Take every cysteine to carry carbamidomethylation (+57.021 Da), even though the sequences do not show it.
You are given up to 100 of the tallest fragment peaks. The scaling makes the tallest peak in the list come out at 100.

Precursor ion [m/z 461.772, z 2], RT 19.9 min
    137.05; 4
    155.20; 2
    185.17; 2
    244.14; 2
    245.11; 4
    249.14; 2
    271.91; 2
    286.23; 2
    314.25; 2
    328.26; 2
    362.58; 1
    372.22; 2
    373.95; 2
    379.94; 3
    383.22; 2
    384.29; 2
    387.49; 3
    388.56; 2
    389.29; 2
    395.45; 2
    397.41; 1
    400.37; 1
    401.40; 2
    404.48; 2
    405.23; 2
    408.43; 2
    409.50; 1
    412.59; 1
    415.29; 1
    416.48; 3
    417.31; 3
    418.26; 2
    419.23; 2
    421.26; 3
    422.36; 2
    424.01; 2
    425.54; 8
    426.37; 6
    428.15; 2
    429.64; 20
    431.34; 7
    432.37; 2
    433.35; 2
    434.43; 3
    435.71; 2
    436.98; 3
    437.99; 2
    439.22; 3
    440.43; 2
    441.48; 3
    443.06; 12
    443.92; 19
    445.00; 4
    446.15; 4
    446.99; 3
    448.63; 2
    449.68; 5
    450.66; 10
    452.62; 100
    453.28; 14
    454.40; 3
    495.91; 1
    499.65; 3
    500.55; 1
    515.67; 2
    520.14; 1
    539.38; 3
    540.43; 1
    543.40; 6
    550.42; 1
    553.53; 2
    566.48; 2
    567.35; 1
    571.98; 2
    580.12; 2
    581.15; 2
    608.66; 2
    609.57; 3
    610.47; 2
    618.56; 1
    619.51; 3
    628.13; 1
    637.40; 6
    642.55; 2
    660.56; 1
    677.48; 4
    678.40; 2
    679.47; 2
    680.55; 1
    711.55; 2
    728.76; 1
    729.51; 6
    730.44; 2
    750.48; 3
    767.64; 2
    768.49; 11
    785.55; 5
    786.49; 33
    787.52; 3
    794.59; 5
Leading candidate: K[+8.0142]GSVSGLMK[+8.0142]
Conf.: 98%
Formula: C26[13C]12H71N7[15N]4O12S | Monoisotopic mass: 921.5288 Da | Matched intensity: 39% | Bonds covered: 5 of 8 | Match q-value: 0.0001 | From protein: Phenylalanine--tRNA ligase alpha subunit (pheS, A6QG39) | Protein positions: 38-46 | Precursor neutral mass: 921.529 Da | Stretches of unproven order: S3-V4, S5-L7
Annotated peaks:
precursor-18^2+	452.62
y8	786.49
b8	768.49
y7	729.51
y5	543.40
b7	637.40
b8-18	750.48
y8 isotope	787.52
b7-18	619.51
y2	286.23
y7 isotope	730.44

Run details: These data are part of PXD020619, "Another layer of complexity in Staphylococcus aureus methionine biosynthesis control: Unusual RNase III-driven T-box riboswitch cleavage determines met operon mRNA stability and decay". Species sampled: Staphylococcus aureus subsp. aureus str. Newman. Digestion enzyme: trypsin. Fragmentation was done with CID. MS2 resolution: low (0.5 m/z tolerance).